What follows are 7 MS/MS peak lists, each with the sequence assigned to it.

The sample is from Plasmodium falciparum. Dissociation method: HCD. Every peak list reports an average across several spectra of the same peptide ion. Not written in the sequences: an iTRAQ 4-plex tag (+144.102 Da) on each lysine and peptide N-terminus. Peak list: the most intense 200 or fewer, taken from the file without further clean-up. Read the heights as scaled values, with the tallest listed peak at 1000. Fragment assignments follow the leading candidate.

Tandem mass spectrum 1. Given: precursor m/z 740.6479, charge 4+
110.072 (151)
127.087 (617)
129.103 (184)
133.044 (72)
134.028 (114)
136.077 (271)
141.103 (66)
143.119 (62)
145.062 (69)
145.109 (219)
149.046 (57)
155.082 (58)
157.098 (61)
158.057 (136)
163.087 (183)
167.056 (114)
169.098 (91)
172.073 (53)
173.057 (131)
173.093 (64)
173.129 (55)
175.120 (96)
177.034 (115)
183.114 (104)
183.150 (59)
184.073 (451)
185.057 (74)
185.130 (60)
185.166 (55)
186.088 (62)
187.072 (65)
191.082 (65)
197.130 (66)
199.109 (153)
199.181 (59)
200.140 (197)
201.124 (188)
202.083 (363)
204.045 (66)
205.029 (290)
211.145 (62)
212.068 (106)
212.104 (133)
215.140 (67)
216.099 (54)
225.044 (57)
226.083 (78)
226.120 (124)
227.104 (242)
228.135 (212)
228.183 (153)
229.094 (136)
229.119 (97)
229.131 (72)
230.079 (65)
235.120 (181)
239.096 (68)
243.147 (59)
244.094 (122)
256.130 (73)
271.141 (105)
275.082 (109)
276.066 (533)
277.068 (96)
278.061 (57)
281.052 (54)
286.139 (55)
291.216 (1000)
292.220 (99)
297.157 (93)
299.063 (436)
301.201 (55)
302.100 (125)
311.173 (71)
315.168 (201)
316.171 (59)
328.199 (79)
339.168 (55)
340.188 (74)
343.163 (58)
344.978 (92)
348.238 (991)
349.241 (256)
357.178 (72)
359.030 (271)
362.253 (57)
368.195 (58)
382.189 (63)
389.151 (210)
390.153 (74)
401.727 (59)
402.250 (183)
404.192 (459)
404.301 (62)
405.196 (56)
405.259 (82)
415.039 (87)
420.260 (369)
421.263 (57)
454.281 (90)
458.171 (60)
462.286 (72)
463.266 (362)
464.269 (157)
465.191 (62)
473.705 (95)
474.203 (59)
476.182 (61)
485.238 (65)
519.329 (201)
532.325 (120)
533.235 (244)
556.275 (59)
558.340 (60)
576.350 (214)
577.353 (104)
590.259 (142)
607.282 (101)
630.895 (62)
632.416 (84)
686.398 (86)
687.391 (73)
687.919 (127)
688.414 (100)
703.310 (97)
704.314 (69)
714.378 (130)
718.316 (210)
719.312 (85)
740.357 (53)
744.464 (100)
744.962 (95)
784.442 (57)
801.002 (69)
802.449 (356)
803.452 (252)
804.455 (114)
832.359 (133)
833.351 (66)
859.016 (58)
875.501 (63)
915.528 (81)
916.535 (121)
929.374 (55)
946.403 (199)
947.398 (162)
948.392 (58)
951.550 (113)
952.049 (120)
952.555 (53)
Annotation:
| m/z | ion |
|---|---|
| 291.216 | y(1) +K |
| 420.260 | y(2) +E |
| 519.329 | y(3) +V |
| 632.416 | y(4) +L |
| 404.192 | b(3) +GSD |
| 533.235 | b(4) +E |
| 590.259 | b(5) +G |
| 718.316 | b(6) +Q |
| 832.359 | b(7) +N |
| 946.403 | b(8) +N |
| 402.250 | y(2)-H2O |
| 929.374 | b(8)-NH3 |
| 145.109 | tag ion |
| 292.220 | y(1) 13C |
| 405.196 | b(3) 13C |
| 421.263 | y(2) 13C |
| 719.312 | b(6) 13C |
| 833.351 | b(7) 13C |
| 947.398 | b(8) 13C |
| 948.392 | b(8) 13C2 |
Top hit: GSDEGQNNIADDLINKLNQLVEK - confident

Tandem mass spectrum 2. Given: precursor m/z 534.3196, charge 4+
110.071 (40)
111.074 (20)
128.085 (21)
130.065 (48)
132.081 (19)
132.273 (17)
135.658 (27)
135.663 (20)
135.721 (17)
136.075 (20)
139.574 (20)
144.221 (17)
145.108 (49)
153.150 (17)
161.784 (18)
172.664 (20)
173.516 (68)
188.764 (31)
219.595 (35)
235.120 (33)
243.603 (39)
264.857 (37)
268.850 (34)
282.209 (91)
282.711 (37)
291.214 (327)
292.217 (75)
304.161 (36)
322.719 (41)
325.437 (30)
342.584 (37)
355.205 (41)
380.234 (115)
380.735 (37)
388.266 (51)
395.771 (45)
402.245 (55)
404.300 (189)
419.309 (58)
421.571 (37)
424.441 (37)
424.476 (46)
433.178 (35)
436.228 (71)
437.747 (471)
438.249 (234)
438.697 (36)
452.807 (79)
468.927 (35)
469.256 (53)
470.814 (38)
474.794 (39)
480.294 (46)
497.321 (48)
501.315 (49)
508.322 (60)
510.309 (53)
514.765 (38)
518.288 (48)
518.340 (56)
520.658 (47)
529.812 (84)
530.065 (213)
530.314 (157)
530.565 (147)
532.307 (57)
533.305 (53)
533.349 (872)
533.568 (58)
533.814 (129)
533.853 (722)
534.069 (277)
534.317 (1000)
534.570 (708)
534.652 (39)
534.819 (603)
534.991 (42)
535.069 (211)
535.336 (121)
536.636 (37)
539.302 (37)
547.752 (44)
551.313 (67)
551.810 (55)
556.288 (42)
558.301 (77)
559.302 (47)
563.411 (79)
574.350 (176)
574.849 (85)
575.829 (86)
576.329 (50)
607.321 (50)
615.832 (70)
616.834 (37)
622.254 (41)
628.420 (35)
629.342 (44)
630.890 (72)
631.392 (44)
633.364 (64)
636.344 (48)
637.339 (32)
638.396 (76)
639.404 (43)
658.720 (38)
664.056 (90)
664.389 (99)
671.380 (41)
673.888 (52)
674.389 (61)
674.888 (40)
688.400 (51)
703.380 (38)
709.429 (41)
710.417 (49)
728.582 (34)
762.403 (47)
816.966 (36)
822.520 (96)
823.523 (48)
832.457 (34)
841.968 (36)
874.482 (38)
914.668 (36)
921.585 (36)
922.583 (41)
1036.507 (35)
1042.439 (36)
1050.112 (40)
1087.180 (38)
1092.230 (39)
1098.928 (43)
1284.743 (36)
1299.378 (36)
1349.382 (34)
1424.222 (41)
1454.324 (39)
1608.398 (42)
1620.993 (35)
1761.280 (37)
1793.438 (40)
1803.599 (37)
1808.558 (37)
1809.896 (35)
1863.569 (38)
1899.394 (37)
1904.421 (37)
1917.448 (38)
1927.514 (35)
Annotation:
| m/z | ion |
|---|---|
| 291.214 | y(1) +K |
| 563.411 | y(2) +K |
| 282.209 | y(2)^2 |
| 452.807 | y(5)^2 +LLD |
| 574.350 | y(7)^2 +NE |
| 630.890 | y(8)^2 +I |
| 688.400 | y(9)^2 +D |
| 322.719 | b(3)^2 +KLN |
| 380.234 | b(4)^2 +D |
| 874.482 | b(5) +D |
| 437.747 | b(5)^2 |
| 551.313 | b(7)^2 +IN |
| 615.832 | b(8)^2 +E |
| 508.322 | y(6)-H2O^2 |
| 607.321 | b(8)-NH3^2 |
| 529.812 | parent-H2O^4 |
| 530.065 | parent-NH3^4 |
| 534.317 | parent^4 |
| 501.315 | internal-LDK |
| 145.108 | tag ion |
| 282.711 | y(2)^2 13C |
| 292.217 | y(1) 13C |
| 380.735 | b(4)^2 13C |
| 438.249 | b(5)^2 13C |
| 530.314 | parent-NH3^4 13C |
| 530.565 | parent-NH3^4 13C2 |
| 534.570 | parent^4 13C |
| 534.819 | parent^4 13C2 |
| 535.069 | parent^4 13C3 |
| 551.810 | b(7)^2 13C |
| 574.849 | y(7)^2 13C |
| 631.392 | y(8)^2 13C |
Top hit: KLNDDINELLDKK - confident

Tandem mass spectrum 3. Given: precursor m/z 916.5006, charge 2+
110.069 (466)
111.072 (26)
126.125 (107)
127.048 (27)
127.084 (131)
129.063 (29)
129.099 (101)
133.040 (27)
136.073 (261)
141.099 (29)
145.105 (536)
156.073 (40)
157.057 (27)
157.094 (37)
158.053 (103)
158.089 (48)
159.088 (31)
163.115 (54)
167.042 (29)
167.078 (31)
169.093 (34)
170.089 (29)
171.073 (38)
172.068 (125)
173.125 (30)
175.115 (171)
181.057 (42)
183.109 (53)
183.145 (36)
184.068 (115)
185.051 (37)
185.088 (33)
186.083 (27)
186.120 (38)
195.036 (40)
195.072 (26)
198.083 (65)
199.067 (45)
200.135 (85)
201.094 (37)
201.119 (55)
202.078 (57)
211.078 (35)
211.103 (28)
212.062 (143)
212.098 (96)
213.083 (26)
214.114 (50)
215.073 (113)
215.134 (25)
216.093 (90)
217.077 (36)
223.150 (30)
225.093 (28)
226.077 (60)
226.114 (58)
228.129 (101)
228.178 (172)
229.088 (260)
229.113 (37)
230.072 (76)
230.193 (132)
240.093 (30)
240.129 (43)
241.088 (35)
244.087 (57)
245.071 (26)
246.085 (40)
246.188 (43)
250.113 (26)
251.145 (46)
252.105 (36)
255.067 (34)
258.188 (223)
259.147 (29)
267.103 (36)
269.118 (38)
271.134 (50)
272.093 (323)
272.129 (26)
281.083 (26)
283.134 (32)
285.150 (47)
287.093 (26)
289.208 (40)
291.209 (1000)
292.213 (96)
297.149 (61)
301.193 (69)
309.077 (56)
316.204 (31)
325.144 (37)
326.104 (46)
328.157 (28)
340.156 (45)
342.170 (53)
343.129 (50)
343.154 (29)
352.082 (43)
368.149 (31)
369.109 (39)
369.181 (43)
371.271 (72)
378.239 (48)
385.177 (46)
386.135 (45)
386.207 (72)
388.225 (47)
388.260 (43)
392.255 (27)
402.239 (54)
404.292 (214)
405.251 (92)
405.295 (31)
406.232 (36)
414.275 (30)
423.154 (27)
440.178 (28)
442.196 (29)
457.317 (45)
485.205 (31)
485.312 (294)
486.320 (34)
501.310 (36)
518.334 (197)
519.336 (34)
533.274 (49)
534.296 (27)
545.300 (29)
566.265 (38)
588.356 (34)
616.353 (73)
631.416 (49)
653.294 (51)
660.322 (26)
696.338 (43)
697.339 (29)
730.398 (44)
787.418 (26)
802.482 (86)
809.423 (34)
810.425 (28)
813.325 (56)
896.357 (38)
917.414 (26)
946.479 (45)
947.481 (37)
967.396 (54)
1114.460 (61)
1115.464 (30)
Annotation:
| m/z | ion |
|---|---|
| 291.209 | y(1) +K |
| 404.292 | y(2) +I |
| 518.334 | y(3) +N |
| 631.416 | y(4) +I |
| 802.482 | y(6) +GN |
| 258.188 | b(1) +L |
| 371.271 | b(2) +L |
| 485.312 | b(3) +N |
| 616.353 | b(4) +M |
| 730.398 | b(5) +N |
| 787.418 | b(6) +G |
| 501.310 | y(3)-NH3 |
| 230.193 | a(1) |
| 457.317 | a(3) |
| 588.356 | a(4) |
| 285.150 | internal-GNI |
| 287.093 | internal-DGN |
| 342.170 | internal-NIN |
| 145.105 | tag ion |
| 292.213 | y(1) 13C |
| 405.295 | y(2) 13C |
| 486.320 | b(3) 13C |
| 519.336 | y(3) 13C |
Top hit: LLNMNGQDGNINIK - confident

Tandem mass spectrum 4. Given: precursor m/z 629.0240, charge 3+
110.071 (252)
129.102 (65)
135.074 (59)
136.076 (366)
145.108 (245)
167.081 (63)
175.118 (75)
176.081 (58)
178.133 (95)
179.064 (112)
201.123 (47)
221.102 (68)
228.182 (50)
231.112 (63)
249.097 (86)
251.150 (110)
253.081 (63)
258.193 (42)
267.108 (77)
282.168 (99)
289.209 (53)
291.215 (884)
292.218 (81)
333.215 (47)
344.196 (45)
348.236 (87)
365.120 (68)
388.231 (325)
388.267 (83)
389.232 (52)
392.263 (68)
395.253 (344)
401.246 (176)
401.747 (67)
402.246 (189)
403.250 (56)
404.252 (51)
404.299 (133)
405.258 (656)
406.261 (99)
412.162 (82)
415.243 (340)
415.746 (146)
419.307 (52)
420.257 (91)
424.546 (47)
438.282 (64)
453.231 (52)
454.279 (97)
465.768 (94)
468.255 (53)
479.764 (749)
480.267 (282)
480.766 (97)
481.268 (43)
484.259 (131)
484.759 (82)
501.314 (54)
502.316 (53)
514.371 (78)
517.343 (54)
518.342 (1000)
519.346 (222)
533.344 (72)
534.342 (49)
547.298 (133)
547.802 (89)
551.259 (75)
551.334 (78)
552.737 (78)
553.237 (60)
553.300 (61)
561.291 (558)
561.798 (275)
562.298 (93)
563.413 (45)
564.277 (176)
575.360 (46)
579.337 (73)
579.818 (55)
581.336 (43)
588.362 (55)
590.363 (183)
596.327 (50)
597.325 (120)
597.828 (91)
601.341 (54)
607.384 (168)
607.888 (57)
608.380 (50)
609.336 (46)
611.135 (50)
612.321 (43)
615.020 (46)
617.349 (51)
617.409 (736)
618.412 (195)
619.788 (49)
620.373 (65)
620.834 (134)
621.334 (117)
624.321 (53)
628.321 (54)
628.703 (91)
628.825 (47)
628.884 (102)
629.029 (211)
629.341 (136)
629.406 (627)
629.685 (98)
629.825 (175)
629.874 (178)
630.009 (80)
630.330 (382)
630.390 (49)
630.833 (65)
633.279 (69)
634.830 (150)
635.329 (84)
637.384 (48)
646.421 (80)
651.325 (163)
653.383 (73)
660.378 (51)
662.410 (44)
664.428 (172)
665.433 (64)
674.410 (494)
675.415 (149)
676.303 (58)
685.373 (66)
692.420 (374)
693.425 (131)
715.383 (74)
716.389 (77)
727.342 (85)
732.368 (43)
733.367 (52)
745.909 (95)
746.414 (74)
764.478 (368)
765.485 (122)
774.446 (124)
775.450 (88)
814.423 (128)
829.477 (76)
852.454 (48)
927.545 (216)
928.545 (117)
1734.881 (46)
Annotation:
| m/z | ion |
|---|---|
| 291.215 | y(1) +K |
| 405.258 | y(2) +N |
| 518.342 | y(3) +L |
| 617.409 | y(4) +V |
| 764.478 | y(5) +F |
| 927.545 | y(6) +Y |
| 597.325 | y(8)^2 +HE |
| 745.909 | y(11)^2 +PSL |
| 282.168 | b(1) +H |
| 395.253 | b(2) +L |
| 579.337 | b(4) +PS |
| 692.420 | b(5) +L |
| 829.477 | b(6) +H |
| 415.243 | b(6)^2 |
| 479.764 | b(7)^2 +E |
| 561.291 | b(8)^2 +Y |
| 634.830 | b(9)^2 +F |
| 388.231 | y(2)-NH3 |
| 501.314 | y(3)-NH3 |
| 674.410 | b(5)-H2O |
| 551.334 | a(4) |
| 664.428 | a(5) |
| 629.029 | parent^3 |
| 201.123 | internal-SL |
| 249.097 | internal-HE-H2O |
| 251.150 | internal-LH |
| 267.108 | internal-HE |
| 564.277 | internal-PSLHE |
| 727.342 | internal-PSLHEY |
| 110.071 | imm(H) |
| 136.076 | imm(Y) |
| 145.108 | tag ion |
| 292.218 | y(1) 13C |
| 389.232 | y(2)-NH3 13C |
| 406.261 | y(2) 13C |
| 415.746 | b(6)^2 13C |
| 480.267 | b(7)^2 13C |
| 480.766 | b(7)^2 13C2 |
| 481.268 | b(7)^2 13C3 |
| 519.346 | y(3) 13C |
| 561.798 | b(8)^2 13C |
| 562.298 | b(8)^2 13C2 |
| 597.828 | y(8)^2 13C |
| 618.412 | y(4) 13C |
| 635.329 | b(9)^2 13C |
| 665.433 | a(5) 13C |
| 675.415 | b(5)-H2O 13C |
| 693.425 | b(5) 13C |
| 746.414 | y(11)^2 13C |
| 765.485 | y(5) 13C |
| 928.545 | y(6) 13C |
Top hit: HLPSLHEYFVLNK - confident

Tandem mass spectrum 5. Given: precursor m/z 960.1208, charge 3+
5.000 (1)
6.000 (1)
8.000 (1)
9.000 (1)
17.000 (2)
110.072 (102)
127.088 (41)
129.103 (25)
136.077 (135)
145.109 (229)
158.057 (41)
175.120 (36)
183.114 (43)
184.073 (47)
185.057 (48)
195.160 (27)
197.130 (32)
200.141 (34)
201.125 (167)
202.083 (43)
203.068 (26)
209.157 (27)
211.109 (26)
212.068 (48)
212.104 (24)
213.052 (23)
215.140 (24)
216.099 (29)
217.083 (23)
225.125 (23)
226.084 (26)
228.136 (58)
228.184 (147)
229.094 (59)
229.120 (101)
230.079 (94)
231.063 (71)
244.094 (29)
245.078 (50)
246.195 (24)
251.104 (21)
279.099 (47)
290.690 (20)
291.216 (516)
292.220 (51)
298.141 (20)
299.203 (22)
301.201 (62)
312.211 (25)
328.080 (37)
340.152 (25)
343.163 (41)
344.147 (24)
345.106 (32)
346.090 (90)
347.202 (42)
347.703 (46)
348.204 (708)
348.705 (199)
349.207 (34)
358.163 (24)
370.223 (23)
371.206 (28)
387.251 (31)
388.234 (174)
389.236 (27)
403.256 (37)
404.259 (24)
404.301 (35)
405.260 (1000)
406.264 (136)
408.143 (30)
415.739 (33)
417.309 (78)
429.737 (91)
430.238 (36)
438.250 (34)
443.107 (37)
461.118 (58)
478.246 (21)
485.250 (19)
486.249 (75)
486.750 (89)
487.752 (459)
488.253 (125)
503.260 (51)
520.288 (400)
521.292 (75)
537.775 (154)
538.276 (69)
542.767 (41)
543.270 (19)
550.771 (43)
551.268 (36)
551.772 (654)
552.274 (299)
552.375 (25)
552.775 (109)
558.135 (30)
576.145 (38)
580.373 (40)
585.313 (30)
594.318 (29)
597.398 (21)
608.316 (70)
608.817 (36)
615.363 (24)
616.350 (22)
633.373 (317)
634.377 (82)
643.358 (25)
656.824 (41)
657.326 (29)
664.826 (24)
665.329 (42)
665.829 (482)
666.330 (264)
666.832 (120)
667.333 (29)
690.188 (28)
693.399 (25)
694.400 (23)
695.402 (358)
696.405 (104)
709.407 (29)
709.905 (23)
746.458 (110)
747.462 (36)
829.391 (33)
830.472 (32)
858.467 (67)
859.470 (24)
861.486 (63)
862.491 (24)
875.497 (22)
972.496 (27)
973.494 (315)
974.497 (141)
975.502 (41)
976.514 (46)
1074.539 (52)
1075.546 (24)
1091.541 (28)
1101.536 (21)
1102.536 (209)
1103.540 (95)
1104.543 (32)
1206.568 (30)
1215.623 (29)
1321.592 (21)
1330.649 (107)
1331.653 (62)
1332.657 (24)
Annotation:
| m/z | ion |
|---|---|
| 291.216 | y(1) +K |
| 405.260 | y(2) +N |
| 520.288 | y(3) +D |
| 633.373 | y(4) +I |
| 746.458 | y(5) +I |
| 861.486 | y(6) +D |
| 976.514 | y(7) +D |
| 1091.541 | y(8) +D |
| 1206.568 | y(9) +D |
| 1321.592 | y(10) +D |
| 417.309 | b(1) +K |
| 209.157 | b(1)^2 |
| 580.373 | b(2) +Y |
| 290.690 | b(2)^2 |
| 695.402 | b(3) +D |
| 348.204 | b(3)^2 |
| 858.467 | b(4) +Y |
| 429.737 | b(4)^2 |
| 973.494 | b(5) +D |
| 1102.536 | b(6) +E |
| 551.772 | b(6)^2 |
| 1215.623 | b(7) +I |
| 608.316 | b(7)^2 |
| 1330.649 | b(8) +D |
| 665.829 | b(8)^2 |
| 387.251 | y(2)-H2O |
| 388.234 | y(2)-NH3 |
| 503.260 | y(3)-NH3 |
| 615.363 | y(4)-H2O |
| 616.350 | y(4)-NH3 |
| 478.246 | b(5)-H2O^2 |
| 542.767 | b(6)-H2O^2 |
| 656.824 | b(8)-H2O^2 |
| 552.375 | a(2) |
| 830.472 | a(4) |
| 1074.539 | a(6) |
| 200.141 | internal-LN-CO |
| 201.125 | internal-ID-CO |
| 202.083 | internal-ND-CO |
| 203.068 | internal-DD-CO |
| 217.083 | internal-DE-CO |
| 228.136 | internal-LN |
| 229.120 | internal-ID |
| 230.079 | internal-ND |
| 231.063 | internal-DD |
| 245.078 | internal-DE |
| 251.104 | internal-YD-CO |
| 279.099 | internal-YD |
| 340.152 | internal-DEI-H2O |
| 343.163 | internal-DLN |
| 344.147 | internal-DDI |
| 345.106 | internal-NDD |
| 346.090 | internal-DDD |
| 358.163 | internal-DEI |
| 408.143 | internal-YDE |
| 461.118 | internal-DDDD |
| 136.077 | imm(Y) |
| 145.109 | tag ion |
| 292.220 | y(1) 13C |
| 348.705 | b(3)^2 13C |
| 349.207 | b(3)^2 13C2 |
| 389.236 | y(2)-NH3 13C |
| 406.264 | y(2) 13C |
| 430.238 | b(4)^2 13C |
| 521.292 | y(3) 13C |
| 543.270 | b(6)-H2O^2 13C |
| 552.274 | b(6)^2 13C |
| 552.775 | b(6)^2 13C2 |
| 608.817 | b(7)^2 13C |
| 634.377 | y(4) 13C |
| 657.326 | b(8)-H2O^2 13C |
| 666.330 | b(8)^2 13C |
| 666.832 | b(8)^2 13C2 |
| 667.333 | b(8)^2 13C3 |
| 696.405 | b(3) 13C |
| 747.462 | y(5) 13C |
| 859.470 | b(4) 13C |
| 862.491 | y(6) 13C |
| 974.497 | b(5) 13C |
| 975.502 | b(5) 13C2 |
| 1075.546 | a(6) 13C |
| 1103.540 | b(6) 13C |
| 1104.543 | b(6) 13C2 |
| 1331.653 | b(8) 13C |
| 1332.657 | b(8) 13C2 |
Top hit: KYDYDEIDLNDDDDDIIDNK - confident

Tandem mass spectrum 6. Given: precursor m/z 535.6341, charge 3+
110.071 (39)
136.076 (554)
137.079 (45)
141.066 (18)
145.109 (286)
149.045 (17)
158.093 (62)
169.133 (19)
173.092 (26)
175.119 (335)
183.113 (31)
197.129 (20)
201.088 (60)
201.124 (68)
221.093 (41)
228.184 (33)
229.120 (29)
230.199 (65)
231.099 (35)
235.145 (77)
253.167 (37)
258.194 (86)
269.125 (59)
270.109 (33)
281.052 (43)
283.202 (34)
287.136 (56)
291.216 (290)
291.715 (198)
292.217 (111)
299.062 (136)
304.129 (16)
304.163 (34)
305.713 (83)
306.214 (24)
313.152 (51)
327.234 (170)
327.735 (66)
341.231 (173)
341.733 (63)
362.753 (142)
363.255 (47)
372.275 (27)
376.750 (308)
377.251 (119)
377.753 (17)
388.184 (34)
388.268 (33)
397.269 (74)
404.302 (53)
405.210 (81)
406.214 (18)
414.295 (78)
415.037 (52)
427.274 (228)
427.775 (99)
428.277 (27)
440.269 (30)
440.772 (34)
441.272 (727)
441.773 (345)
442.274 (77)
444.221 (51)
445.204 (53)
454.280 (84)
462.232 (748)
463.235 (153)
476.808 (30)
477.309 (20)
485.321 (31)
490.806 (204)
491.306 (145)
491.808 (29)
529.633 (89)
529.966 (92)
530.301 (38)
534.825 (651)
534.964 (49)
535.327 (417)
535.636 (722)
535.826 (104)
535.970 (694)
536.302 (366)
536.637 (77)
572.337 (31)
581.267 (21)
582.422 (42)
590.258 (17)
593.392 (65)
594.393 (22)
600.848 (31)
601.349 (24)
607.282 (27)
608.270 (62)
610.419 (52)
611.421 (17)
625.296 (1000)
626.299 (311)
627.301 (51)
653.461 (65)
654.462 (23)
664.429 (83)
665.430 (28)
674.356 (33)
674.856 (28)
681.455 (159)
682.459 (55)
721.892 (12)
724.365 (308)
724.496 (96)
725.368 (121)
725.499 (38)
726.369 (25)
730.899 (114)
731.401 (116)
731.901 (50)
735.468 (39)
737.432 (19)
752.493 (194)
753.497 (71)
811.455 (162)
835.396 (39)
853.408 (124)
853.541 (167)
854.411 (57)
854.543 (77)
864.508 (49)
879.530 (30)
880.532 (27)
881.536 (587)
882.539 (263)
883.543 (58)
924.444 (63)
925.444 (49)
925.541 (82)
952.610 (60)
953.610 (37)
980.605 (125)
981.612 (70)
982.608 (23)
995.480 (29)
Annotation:
| m/z | ion |
|---|---|
| 175.119 | y(1) +R |
| 304.163 | y(2) +E |
| 405.210 | y(3) +T |
| 462.232 | y(4) +G |
| 625.296 | y(5) +Y |
| 313.152 | y(5)^2 |
| 724.365 | y(6) +V |
| 853.408 | y(7) +E |
| 924.444 | y(8) +A |
| 995.480 | y(9) +A |
| 674.356 | y(12)^2 +RPV |
| 258.194 | b(1) +L |
| 414.295 | b(2) +R |
| 610.419 | b(4) +PV |
| 305.713 | b(4)^2 |
| 681.455 | b(5) +A |
| 341.231 | b(5)^2 |
| 752.493 | b(6) +A |
| 376.750 | b(6)^2 |
| 881.536 | b(7) +E |
| 441.272 | b(7)^2 |
| 980.605 | b(8) +V |
| 490.806 | b(8)^2 |
| 572.337 | b(9)^2 +Y |
| 600.848 | b(10)^2 +G |
| 158.093 | y(1)-NH3 |
| 287.136 | y(2)-NH3 |
| 388.184 | y(3)-NH3 |
| 444.221 | y(4)-H2O |
| 445.204 | y(4)-NH3 |
| 607.282 | y(5)-H2O |
| 608.270 | y(5)-NH3 |
| 835.396 | y(7)-H2O |
| 397.269 | b(2)-NH3 |
| 593.392 | b(4)-NH3 |
| 664.429 | b(5)-NH3 |
| 735.468 | b(6)-NH3 |
| 864.508 | b(7)-NH3 |
| 230.199 | a(1) |
| 582.422 | a(4) |
| 653.461 | a(5) |
| 724.496 | a(6) |
| 853.541 | a(7) |
| 952.610 | a(8) |
| 529.633 | parent-H2O^3 |
| 535.636 | parent^3 |
| 169.133 | internal-PV-CO |
| 173.092 | internal-AE-CO |
| 197.129 | internal-PV |
| 201.088 | internal-AE |
| 201.124 | internal-EV-CO |
| 221.093 | internal-YG |
| 229.120 | internal-EV |
| 231.099 | internal-TE |
| 136.076 | imm(Y) |
| 145.109 | tag ion |
| 137.079 | imm(Y) 13C |
| 306.214 | b(4)^2 13C |
| 341.733 | b(5)^2 13C |
| 377.251 | b(6)^2 13C |
| 377.753 | b(6)^2 13C2 |
| 406.214 | y(3) 13C |
| 441.773 | b(7)^2 13C |
| 442.274 | b(7)^2 13C2 |
| 463.235 | y(4) 13C |
| 491.306 | b(8)^2 13C |
| 491.808 | b(8)^2 13C2 |
| 529.966 | parent-H2O^3 13C |
| 530.301 | parent-H2O^3 13C2 |
| 535.970 | parent^3 13C |
| 536.302 | parent^3 13C2 |
| 536.637 | parent^3 13C3 |
| 594.393 | b(4)-NH3 13C |
| 601.349 | b(10)^2 13C |
| 611.421 | b(4) 13C |
| 626.299 | y(5) 13C |
| 627.301 | y(5) 13C2 |
| 654.462 | a(5) 13C |
| 665.430 | b(5)-NH3 13C |
| 674.856 | y(12)^2 13C |
| 682.459 | b(5) 13C |
| 725.368 | y(6) 13C |
| 725.499 | a(6) 13C |
| 726.369 | y(6) 13C2 |
| 753.497 | b(6) 13C |
| 854.411 | y(7) 13C |
| 854.543 | a(7) 13C |
| 882.539 | b(7) 13C |
| 883.543 | b(7) 13C2 |
| 925.444 | y(8) 13C |
| 953.610 | a(8) 13C |
| 981.612 | b(8) 13C |
| 982.608 | b(8) 13C2 |
Top hit: LRPVAAEVYGTER - confident

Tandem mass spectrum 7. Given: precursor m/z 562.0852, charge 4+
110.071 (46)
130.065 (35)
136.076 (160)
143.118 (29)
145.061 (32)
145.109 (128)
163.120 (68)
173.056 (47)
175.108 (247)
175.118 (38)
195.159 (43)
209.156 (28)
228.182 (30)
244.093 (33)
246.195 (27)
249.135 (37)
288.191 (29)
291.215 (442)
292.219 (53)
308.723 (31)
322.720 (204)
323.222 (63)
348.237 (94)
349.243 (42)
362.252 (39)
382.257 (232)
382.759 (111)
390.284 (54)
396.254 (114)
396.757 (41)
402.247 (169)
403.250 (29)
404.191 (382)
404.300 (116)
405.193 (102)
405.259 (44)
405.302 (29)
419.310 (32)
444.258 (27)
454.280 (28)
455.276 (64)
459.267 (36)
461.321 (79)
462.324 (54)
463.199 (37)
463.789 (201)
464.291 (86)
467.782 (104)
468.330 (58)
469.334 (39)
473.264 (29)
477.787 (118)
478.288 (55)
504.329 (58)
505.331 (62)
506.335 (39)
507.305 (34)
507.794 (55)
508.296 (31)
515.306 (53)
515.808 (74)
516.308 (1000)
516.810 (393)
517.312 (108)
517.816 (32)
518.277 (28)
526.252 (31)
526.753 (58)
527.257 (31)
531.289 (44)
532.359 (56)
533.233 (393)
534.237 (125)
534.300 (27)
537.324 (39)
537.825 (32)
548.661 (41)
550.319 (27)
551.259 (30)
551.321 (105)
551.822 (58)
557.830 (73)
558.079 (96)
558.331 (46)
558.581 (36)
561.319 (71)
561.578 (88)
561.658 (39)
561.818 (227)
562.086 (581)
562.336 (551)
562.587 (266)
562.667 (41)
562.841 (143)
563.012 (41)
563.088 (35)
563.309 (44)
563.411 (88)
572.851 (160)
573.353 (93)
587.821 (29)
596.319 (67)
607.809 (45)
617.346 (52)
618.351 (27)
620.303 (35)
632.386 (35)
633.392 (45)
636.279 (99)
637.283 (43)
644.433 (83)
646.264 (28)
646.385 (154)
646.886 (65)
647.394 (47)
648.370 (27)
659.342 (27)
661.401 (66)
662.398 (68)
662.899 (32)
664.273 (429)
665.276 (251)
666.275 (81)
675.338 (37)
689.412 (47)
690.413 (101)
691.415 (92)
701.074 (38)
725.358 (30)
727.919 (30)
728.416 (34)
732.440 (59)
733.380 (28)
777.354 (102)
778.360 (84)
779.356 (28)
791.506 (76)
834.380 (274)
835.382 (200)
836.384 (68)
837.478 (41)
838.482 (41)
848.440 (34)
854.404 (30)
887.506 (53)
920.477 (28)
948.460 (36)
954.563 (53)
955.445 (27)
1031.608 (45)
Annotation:
| m/z | ion |
|---|---|
| 291.215 | y(1) +K |
| 467.782 | y(5)^2 |
| 1031.608 | y(6) +P |
| 516.308 | y(6)^2 |
| 572.851 | y(7)^2 +L |
| 646.385 | y(8)^2 +F |
| 727.919 | y(9)^2 +Y |
| 209.156 | b(1)^2 +K |
| 644.433 | b(3) +IN |
| 322.720 | b(3)^2 |
| 791.506 | b(4) +F |
| 396.254 | b(4)^2 |
| 954.563 | b(5) +Y |
| 477.787 | b(5)^2 |
| 551.321 | b(6)^2 +F |
| 402.247 | y(4)-NH3^2 |
| 459.267 | y(5)-NH3^2 |
| 507.305 | y(6)-H2O^2 |
| 507.794 | y(6)-NH3^2 |
| 557.830 | parent-NH3^4 |
| 562.086 | parent^4 |
| 136.076 | imm(Y) |
| 145.109 | tag ion |
| 292.219 | y(1) 13C |
| 323.222 | b(3)^2 13C |
| 396.757 | b(4)^2 13C |
| 478.288 | b(5)^2 13C |
| 508.296 | y(6)-NH3^2 13C |
| 516.810 | y(6)^2 13C |
| 517.312 | y(6)^2 13C2 |
| 517.816 | y(6)^2 13C3 |
| 551.822 | b(6)^2 13C |
| 558.079 | parent-NH3^4 13C |
| 558.331 | parent-NH3^4 13C2 |
| 558.581 | parent-NH3^4 13C3 |
| 562.336 | parent^4 13C |
| 562.587 | parent^4 13C2 |
| 562.841 | parent^4 13C3 |
| 573.353 | y(7)^2 13C |
| 646.886 | y(8)^2 13C |
| 647.394 | y(8)^2 13C2 |
| 728.416 | y(9)^2 13C |
Top hit: KINFYFLPNQEKK - confident